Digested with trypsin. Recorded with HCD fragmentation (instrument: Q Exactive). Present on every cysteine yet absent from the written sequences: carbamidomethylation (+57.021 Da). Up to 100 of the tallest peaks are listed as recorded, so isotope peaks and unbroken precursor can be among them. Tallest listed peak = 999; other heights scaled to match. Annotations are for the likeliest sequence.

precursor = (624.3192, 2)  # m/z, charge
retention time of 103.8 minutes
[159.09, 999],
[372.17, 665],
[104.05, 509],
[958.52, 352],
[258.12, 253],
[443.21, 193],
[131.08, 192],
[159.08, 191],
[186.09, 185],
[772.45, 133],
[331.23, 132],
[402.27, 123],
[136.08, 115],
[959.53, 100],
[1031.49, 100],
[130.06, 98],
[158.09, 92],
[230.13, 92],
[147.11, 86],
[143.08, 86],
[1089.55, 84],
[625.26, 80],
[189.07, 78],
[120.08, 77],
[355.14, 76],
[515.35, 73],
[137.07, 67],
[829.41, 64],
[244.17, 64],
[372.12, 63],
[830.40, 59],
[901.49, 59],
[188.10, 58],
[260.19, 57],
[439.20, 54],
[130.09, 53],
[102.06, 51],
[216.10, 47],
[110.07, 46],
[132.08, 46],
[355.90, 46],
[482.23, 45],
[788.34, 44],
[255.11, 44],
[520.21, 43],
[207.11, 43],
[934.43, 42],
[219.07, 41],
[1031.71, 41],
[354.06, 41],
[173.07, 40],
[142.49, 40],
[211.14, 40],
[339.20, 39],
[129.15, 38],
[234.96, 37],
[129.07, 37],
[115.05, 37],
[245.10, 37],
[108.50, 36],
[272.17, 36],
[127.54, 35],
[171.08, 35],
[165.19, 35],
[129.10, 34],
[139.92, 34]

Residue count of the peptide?
12 residues long.

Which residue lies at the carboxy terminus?
The residue is lysine (K).

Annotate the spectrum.
147.11 = y1 +K, 260.19 = y2 +L, 331.23 = y3 +A, 402.27 = y4 +A, 515.35 = y5 +I, 772.45 = y7 +EQ, 901.49 = y8 +E, 958.52 = y9 +G, 1089.55 = y10 +M, 159.08 = b2 +SA, 129.10 = y1-18, 130.09 = y1-17, 131.08 = a2, 102.06 = imm E, 104.05 = imm M, 959.53 = y9 iso1

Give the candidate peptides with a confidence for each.
SAMGEEQIAALK
Match confidence: secure

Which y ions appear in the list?
y1, y2, y3, y4, y5, y7, y8, y9 and y10.

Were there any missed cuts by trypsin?
Missed sites: 0.